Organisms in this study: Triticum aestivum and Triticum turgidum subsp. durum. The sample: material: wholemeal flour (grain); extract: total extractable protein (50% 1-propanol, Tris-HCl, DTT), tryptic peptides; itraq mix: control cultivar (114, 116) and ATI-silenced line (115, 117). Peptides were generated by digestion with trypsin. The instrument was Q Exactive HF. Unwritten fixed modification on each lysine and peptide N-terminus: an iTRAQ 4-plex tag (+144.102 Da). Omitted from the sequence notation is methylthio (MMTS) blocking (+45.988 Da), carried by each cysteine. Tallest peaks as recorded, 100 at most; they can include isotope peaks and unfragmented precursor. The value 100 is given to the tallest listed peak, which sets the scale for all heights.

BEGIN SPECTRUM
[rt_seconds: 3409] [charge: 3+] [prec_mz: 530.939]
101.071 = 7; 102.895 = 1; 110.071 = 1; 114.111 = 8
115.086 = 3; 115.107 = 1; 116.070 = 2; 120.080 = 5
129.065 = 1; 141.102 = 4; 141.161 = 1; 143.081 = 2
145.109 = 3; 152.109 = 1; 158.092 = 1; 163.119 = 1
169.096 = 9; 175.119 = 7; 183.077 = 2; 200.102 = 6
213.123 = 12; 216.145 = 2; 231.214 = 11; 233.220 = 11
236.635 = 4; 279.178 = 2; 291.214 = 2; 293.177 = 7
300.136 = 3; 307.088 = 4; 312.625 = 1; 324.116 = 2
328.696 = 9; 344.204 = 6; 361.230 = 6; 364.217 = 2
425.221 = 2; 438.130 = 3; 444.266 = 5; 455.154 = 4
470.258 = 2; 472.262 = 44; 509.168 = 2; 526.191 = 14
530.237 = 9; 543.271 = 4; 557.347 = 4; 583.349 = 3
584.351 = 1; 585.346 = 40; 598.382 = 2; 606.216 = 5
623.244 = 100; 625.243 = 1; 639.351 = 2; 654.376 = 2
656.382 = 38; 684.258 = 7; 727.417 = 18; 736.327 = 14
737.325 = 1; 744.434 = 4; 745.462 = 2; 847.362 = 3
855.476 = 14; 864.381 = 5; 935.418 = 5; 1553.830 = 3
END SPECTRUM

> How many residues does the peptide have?
Number of residues: 13.

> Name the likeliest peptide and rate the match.
AQQLAAQLPAMCR
Confidence: 0.99
Close rivals: none close

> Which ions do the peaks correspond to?
imm(Q) 101.071, reporter 114.111, int. AA-CO 115.086, reporter 115.107, int. PA-CO 141.102, int. AA 143.081, whole tag 145.109, y1-NH3 158.092, int. PA 169.096, y1 175.119, int. AQ 200.102, b1 216.145, int. PAM 300.136, y2-NH3 307.088, y2 324.116, b2 344.204, y3-NH3 438.130, a3 444.266, y3 455.154, b3 472.262, y4-NH3 509.168, y4 526.191, a4 557.347, b4 585.346, y5-NH3 606.216, y5 623.244, b5-NH3 639.351, b5 656.382, b6 727.417, y6 736.327, y6+i 737.325, y7-NH3 847.362, b7 855.476, y7 864.381, y8 935.418

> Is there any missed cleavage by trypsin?
Zero.

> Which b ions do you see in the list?
b1, b2, b3, b4, b5, b6 and b7.

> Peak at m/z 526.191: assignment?
You are looking at y4 at m/z 526.191, which corresponds to the last 4 residues (AMCR), charge 1+.